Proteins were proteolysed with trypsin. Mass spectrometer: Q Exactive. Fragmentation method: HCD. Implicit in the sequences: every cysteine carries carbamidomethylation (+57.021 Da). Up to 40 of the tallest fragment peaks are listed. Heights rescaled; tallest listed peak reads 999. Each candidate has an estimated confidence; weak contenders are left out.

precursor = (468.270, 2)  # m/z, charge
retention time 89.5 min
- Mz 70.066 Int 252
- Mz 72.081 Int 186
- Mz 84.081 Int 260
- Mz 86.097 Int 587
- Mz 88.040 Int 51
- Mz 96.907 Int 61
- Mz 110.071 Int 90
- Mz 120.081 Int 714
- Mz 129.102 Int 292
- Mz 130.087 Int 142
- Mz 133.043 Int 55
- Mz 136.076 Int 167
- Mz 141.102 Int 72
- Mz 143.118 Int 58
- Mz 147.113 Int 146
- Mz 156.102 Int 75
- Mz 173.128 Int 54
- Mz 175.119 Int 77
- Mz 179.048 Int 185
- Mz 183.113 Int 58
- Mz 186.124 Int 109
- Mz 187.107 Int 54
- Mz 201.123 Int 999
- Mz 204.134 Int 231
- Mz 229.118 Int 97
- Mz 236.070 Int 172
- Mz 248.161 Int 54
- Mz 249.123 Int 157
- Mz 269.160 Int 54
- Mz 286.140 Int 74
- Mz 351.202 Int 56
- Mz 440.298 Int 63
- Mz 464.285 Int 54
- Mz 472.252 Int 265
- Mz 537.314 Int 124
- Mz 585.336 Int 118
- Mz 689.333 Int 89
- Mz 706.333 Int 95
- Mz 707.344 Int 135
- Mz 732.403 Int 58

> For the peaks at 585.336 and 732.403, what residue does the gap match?
The interval measures 147.067 and matches phenylalanine (F), residue mass 147.068.

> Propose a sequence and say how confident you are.
RLSDLFGK - 0.99

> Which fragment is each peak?
84.081 → imm. K-17
86.097 → imm. L/I
88.040 → imm. D
120.081 → imm. F
129.102 → y1-18
130.087 → y1-17
147.113 → y1
186.124 → y2-18
187.107 → y2-17
204.134 → y2
351.202 → y3
464.285 → y4
472.252 → b4
585.336 → b5
732.403 → b6

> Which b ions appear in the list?
b4, b5 and b6.

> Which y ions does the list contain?
y1, y2, y3 and y4.